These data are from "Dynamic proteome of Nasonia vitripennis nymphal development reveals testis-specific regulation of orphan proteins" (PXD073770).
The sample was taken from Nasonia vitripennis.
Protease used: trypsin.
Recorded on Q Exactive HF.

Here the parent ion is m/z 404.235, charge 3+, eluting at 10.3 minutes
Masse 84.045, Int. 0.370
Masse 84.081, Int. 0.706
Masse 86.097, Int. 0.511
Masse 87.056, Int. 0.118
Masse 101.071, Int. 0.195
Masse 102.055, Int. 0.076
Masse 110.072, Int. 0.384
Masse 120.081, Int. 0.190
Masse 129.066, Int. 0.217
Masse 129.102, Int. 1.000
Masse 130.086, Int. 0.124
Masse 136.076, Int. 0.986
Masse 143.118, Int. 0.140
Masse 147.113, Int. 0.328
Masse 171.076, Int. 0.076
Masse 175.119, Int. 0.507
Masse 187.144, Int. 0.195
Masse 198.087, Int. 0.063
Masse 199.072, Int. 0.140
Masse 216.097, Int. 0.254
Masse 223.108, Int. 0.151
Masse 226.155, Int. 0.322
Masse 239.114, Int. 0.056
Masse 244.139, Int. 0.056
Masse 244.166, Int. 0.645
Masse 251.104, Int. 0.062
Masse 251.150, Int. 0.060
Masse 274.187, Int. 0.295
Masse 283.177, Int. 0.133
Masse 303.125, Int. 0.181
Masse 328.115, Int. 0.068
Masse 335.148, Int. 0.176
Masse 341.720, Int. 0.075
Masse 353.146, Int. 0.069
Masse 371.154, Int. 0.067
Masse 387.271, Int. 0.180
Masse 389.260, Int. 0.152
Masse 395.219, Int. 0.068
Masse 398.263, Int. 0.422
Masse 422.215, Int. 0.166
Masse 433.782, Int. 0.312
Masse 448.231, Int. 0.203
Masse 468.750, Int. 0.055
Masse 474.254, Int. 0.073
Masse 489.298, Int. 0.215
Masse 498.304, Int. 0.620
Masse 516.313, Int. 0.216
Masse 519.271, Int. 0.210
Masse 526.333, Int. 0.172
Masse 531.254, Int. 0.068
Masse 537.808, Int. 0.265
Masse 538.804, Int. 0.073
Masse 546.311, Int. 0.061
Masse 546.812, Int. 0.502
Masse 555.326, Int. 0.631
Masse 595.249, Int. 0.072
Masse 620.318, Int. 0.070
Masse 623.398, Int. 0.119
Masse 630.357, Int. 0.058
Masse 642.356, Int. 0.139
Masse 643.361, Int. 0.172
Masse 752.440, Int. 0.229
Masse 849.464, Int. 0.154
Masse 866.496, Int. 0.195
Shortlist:
1. TNEALRPGKPK: 0.99
Formula: C52H91N17O16
Matched intensity: 53%
Backbone bonds with an ion: 8 of 10
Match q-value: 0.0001
From protein: CRAL-TRIO domain-containing protein (100122839, A0A7M7G9B5)
Order taken from the database: P7-K9
Peak assignments: 147.113: y1 +K, 244.166: y2 +P, 526.333: y5 +PGK, 341.720: y6++ +R, 398.263: y7++ +L, 433.782: y8++ +A, 498.304: y9++ +E, 555.326: y10++ +N, 216.097: b2 +TN, 129.102: y1-H2O, 130.086: y1-NH3, 226.155: y2-H2O, 489.298: y9-H2O++, 546.311: y10-H2O++, 546.812: y10-NH3++, 198.087: b2-H2O, 199.072: b2-NH3, 328.115: b3-NH3, 283.177: internal PGK, 84.045: immonium E-H2O, 84.081: immonium K-NH3, 86.097: immonium L/I, 87.056: immonium N, 102.055: immonium E